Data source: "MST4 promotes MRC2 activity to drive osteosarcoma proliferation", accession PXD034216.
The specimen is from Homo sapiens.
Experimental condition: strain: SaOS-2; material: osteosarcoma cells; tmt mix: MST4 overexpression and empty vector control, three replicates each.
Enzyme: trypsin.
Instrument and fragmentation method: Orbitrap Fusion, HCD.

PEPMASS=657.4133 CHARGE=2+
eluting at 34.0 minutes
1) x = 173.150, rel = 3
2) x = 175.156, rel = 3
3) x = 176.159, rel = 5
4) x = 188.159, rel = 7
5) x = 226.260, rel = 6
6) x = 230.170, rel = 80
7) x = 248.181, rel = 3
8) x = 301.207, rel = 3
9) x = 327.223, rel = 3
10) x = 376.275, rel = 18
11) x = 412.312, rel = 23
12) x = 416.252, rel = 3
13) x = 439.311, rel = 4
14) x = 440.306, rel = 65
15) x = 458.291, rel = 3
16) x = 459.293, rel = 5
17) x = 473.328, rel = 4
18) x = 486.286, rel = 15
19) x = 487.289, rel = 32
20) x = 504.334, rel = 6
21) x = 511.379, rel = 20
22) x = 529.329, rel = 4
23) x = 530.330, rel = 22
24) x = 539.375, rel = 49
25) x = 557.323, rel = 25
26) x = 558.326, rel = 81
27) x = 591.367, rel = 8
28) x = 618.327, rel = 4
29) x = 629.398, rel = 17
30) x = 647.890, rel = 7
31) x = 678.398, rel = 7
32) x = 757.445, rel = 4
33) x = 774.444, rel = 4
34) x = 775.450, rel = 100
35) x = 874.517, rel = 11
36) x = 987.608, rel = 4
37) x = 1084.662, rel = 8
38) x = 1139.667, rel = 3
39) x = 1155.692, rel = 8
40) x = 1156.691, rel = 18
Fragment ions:
y1 +K(tmt)	376.275
y2 +Q	504.334
y3 +S	591.367
y4 +S	678.398
y5 +P	775.450
y6 +V	874.517
y7 +L	987.608
b1 +(tmt)-P	327.223
b2 +L	440.306
b3 +V	539.375
y5-H2O	757.445
a2	412.312
a3	511.379
cleaved tag	230.170
Sequences that fit:
#1 (tmt)-PLVPSSQK(tmt) [almost certain]
Monoisotopic mass: 1312.8120 Da
Precursor mass error: +0.0 ppm
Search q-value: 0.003
Measured neutral mass: 1312.812 Da